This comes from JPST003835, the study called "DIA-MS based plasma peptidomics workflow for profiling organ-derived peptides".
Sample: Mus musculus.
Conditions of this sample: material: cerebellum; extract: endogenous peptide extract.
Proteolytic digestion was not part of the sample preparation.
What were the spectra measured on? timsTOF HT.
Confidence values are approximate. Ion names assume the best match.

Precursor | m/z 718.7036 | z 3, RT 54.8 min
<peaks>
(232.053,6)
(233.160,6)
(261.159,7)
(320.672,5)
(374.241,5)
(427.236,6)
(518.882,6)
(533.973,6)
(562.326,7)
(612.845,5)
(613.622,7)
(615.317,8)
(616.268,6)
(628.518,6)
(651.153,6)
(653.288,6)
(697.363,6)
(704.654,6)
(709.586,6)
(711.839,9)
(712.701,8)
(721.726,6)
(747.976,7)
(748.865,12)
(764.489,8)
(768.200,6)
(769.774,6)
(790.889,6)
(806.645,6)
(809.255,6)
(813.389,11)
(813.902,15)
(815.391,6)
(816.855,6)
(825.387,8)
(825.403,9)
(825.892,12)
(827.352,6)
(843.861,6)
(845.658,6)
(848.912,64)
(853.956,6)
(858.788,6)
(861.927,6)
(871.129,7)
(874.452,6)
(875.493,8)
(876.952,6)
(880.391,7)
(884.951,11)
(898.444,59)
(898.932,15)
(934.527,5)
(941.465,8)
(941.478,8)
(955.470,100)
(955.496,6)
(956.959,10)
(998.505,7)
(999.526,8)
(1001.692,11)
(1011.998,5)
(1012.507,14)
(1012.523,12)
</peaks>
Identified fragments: 261.16 b2, 374.24 b3, 712.70 prec-H2O^3+, 748.87 b13^2+, 813.39 b14^2+, 825.39 y15-H2O^2+, 825.89 y15-NH3^2+, 848.91 b15^2+, 898.44 b16^2+, 955.47 b17^2+, 1012.00 b18^2+, 1012.51 y18-NH3^2+
Peptide call: IFLLGHDIDFGHMEAVNLL
Confidence in the match: 0.90
PTMs: none
Theoretical neutral mass: 2153.0979 Da
Intensity explained: 45%
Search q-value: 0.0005
Precursor neutral mass: 2153.089 Da